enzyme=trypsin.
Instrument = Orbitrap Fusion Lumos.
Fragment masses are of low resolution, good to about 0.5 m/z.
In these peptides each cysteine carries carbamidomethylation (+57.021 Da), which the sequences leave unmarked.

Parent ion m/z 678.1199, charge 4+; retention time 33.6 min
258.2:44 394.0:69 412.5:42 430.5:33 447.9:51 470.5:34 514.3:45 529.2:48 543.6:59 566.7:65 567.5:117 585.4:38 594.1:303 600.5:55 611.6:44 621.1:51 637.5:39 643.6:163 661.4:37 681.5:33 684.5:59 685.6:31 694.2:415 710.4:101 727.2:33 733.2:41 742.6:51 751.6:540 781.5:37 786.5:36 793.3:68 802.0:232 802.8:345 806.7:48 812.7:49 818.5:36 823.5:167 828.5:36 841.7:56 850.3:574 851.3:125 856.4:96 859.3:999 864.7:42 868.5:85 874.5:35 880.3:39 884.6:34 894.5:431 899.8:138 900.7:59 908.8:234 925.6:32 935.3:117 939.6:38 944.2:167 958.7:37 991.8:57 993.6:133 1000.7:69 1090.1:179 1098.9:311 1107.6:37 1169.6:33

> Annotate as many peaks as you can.
b3 258.2
y4 430.5
b6 514.3
y11^2+ 594.1
y12^2+ 643.6
y13^2+ 694.2
b8 710.4
y14^2+ 751.6
y7 786.5
y15^2+ 802.0
b9 823.5
y16^2+ 859.3
b10 894.5
y17-H2O^2+ 899.8
y17^2+ 908.8
y18-H2O^2+ 935.3
y18^2+ 944.2
b11 993.6
y19^2+ 1000.7
y21-NH3^2+ or y21-H2O^2+ 1090.1
y21^2+ 1098.9
b12 1107.6

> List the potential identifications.
AADAGKPVLAVNTDTVTAIDRAEGVVR
Reliability: confident, 99%

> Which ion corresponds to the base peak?
m/z 859.3 is assigned as y16^2+, that is, the last 16 residues (NTDTVTAIDRAEGVVR), charge 2+.

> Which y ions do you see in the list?
y4, y7, y11, y12, y13, y14, y15, y16, y17, y18, y19 and y21.

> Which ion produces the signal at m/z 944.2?
The ion observed at m/z 944.2 is y18^2+. It represents the last 18 residues (AVNTDTVTAIDRAEGVVR), charge 2+.